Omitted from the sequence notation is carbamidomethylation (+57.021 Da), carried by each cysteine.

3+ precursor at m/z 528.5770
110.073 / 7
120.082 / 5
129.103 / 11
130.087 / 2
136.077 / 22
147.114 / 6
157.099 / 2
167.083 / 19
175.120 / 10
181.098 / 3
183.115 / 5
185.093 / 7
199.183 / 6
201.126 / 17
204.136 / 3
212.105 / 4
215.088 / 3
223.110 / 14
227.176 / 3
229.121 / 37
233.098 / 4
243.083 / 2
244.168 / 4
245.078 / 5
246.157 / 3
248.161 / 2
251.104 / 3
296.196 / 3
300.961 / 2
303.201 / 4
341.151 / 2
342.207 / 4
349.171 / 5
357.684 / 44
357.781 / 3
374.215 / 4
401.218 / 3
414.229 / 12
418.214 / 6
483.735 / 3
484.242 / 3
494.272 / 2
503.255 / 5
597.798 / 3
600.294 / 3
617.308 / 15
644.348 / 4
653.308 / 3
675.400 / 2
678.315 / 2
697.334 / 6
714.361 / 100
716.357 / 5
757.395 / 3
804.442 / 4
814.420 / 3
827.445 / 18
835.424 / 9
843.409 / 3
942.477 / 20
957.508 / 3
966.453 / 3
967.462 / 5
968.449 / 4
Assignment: EMEDLMSSKDDVGK (80%)
Observed mass: 1582.709 Da
Fragment ions:
110.073 / 7 "?"
120.082 / 5 "?"
129.103 / 11 "y1-H2O"
130.087 / 2 "y1-NH3"
136.077 / 22 "?"
147.114 / 6 "y1"
157.099 / 2 "?"
167.083 / 19 "?"
175.120 / 10 "?"
181.098 / 3 "?"
183.115 / 5 "?"
185.093 / 7 "?"
199.183 / 6 "?"
201.126 / 17 "?"
204.136 / 3 "y2"
212.105 / 4 "?"
215.088 / 3 "?"
223.110 / 14 "?"
227.176 / 3 "?"
229.121 / 37 "?"
233.098 / 4 "a2"
243.083 / 2 "b2-H2O"
244.168 / 4 "?"
245.078 / 5 "?"
246.157 / 3 "?"
248.161 / 2 "?"
251.104 / 3 "?"
296.196 / 3 "?"
300.961 / 2 "?"
303.201 / 4 "y3"
341.151 / 2 "?"
342.207 / 4 "?"
349.171 / 5 "?"
357.684 / 44 "?"
357.781 / 3 "?"
374.215 / 4 "?"
401.218 / 3 "?"
414.229 / 12 "?"
418.214 / 6 "y8^2+"
483.735 / 3 "y9^2+"
484.242 / 3 "?"
494.272 / 2 "?"
503.255 / 5 "?"
597.798 / 3 "y11^2+"
600.294 / 3 "?"
617.308 / 15 "?"
644.348 / 4 "?"
653.308 / 3 "y12-H2O^2+"
675.400 / 2 "?"
678.315 / 2 "?"
697.334 / 6 "?"
714.361 / 100 "?"
716.357 / 5 "?"
757.395 / 3 "?"
804.442 / 4 "?"
814.420 / 3 "?"
827.445 / 18 "?"
835.424 / 9 "y8"
843.409 / 3 "?"
942.477 / 20 "?"
957.508 / 3 "?"
966.453 / 3 "y9"
967.462 / 5 "?"
968.449 / 4 "?"

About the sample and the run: In terms of species, the sample is from Homo sapiens. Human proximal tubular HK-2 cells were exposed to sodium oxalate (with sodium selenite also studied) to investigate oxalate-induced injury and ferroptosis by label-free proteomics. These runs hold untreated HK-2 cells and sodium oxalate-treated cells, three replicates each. Sample conditions: strain: HK-2; material: cells. Enzyme used for proteolysis: trypsin. Instrument used: Q Exactive. Fragmentation used: HCD.